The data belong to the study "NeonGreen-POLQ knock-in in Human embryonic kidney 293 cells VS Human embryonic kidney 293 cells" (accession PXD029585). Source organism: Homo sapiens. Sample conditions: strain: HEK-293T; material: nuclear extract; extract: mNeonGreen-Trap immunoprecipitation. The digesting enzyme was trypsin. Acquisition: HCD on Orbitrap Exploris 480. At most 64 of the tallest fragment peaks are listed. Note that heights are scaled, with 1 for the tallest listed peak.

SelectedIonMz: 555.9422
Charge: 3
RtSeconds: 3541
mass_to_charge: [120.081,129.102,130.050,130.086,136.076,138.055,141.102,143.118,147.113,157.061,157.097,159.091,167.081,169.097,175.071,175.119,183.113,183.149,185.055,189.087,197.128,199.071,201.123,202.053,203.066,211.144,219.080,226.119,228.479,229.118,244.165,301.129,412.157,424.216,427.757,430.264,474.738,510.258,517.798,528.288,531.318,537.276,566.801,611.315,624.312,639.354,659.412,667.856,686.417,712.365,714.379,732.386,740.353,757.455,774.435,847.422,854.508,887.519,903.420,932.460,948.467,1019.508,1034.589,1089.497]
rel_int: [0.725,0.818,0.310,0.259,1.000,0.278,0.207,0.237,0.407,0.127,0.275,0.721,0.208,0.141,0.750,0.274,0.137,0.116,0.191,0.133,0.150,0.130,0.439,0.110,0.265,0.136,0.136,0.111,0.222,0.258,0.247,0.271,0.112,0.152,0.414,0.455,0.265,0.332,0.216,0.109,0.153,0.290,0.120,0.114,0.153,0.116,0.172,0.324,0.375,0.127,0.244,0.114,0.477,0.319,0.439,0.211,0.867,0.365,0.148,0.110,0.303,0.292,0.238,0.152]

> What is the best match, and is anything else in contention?
1. DSEGGWFIDKTPSVK (confidence 99%)

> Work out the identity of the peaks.
120.081 imm(F), 129.102 y1-H2O, 130.086 y1-NH3, 147.113 y1, 159.091 imm(W), 175.071 a2, 185.055 b2-H2O, 203.066 b2, 301.129 internal-GGW, 430.264 y4, 517.798 y9^2, 531.318 y5, 639.354 y11^2, 659.412 y6, 667.856 y12^2, 732.386 y13^2, 774.435 y7, 887.519 y8, 1034.589 y9